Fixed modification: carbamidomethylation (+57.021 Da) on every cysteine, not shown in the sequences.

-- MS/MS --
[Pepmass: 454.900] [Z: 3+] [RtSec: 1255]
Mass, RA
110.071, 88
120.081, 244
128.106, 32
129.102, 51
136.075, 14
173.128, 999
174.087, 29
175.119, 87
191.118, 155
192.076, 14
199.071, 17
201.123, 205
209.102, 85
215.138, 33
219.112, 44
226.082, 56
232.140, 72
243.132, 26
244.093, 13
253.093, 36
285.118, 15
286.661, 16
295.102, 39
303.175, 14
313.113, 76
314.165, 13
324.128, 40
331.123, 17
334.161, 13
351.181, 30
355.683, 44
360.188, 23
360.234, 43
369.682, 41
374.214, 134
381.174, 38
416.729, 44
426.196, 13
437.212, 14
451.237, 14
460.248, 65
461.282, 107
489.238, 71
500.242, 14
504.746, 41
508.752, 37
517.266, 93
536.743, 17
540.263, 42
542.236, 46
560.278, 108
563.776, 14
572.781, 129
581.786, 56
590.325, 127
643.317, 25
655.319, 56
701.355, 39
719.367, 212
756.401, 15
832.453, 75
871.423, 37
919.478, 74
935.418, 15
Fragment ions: 173.13 is a2, 719.37 is y6, 201.12 is b2, 572.78 is y10-H2O++, 590.33 is y5, 461.28 is y4, 517.27 is y9++, 175.12 is y1, 313.11 is internal ENS-H2O, 832.45 is y7, 919.48 is y8, 232.14 is y2, 460.25 is y8++, 226.08 is internal EN-H2O, 581.79 is y10++, 416.73 is y7++, 360.23 is y3, 701.36 is y6-H2O, 508.75 is y9-NH3++, 215.14 is internal LE-CO, 351.18 is y6-H2O++, 243.13 is internal LE, 360.19 is y6++, 331.12 is internal ENS, 286.66 is y5-H2O++, 451.24 is y8-H2O++, 244.09 is internal EN, 426.20 is b4-H2O
Proposed peptides: {"SLENSLEETKGR": 0.99}
Chemical formula: C55H95N17O23; Calculated monoisotopic mass: 1361.6787 Da; Intensity explained: 62%; Observed mass: 1361.678 Da; Residues whose order the peaks leave open: S1-L2
Further peaks fit a co-eluting peptide: AFAHDLM(+15.99)ADAQR [z=3] - 219.11 is b2, 303.18 is y2, 374.21 is y3, 489.24 is y4, 542.24 is b5, 560.28 is y5, 655.32 is b6, 935.42 is y8

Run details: Material from Homo sapiens was analysed. Sample details: material: urine; clinical group: healthy; extract: protein fraction (ultrafiltration retentate, digested); fraction: fraction 6; method: LC-MS/MS, Q Exactive. Fragmented by HCD.